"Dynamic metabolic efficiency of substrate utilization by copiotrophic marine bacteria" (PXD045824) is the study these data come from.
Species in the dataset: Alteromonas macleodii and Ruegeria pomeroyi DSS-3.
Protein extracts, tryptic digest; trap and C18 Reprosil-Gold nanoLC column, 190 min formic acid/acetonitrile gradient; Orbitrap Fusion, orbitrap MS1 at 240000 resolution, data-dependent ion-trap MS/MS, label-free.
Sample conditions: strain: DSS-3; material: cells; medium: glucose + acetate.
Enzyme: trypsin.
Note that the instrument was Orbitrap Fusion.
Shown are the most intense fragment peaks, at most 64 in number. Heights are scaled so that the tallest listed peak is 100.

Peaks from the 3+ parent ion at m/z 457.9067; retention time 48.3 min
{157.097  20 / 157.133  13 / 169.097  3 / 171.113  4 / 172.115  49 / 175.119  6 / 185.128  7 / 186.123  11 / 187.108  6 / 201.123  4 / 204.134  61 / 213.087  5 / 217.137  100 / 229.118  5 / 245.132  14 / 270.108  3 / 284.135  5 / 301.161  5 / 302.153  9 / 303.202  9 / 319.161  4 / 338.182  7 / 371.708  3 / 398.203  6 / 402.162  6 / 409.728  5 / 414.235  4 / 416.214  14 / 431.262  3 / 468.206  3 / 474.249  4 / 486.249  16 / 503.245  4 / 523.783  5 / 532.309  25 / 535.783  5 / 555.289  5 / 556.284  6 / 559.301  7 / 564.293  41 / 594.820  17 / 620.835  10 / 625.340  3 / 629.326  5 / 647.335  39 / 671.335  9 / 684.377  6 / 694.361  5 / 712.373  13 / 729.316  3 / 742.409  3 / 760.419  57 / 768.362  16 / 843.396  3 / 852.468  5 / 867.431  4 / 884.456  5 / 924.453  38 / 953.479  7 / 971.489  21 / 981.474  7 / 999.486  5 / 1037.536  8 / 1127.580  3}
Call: MLGVSGRPASPDGK - secure
Calculated mass: 1370.6976 Da; Precursor error: +0.5 ppm; Intensity explained: 47%; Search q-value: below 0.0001; Stretches of unproven order: G6-R7, P8-A9, G13-K14
Annotated peaks:
a2 217.14
y2 204.13
y12^2+ 564.29
y10 971.49
y10^2+ 486.25
b2 245.13
y4 416.21
y2-18 186.12
y13^2+ 620.84
y7 671.34
b3 302.15
y10-18 953.48
y4-18 398.20
y2-17 187.11
y11^2+ 535.78
y12-18^2+ 555.29
y9 884.46
internal SGR 301.16
internal PD 213.09
y9-17 867.43
internal LG 171.11
y5 503.25
y3 319.16
internal PDG 270.11
internal PA 169.10
y12 1127.58
internal PASPD 468.21
Probably co-isolated: GVLDTQGVK, 2+, precursor 458.76. Ions: b2 157.10, y3 303.20, y4 431.26, y5 532.31, y6 647.34, y7 760.42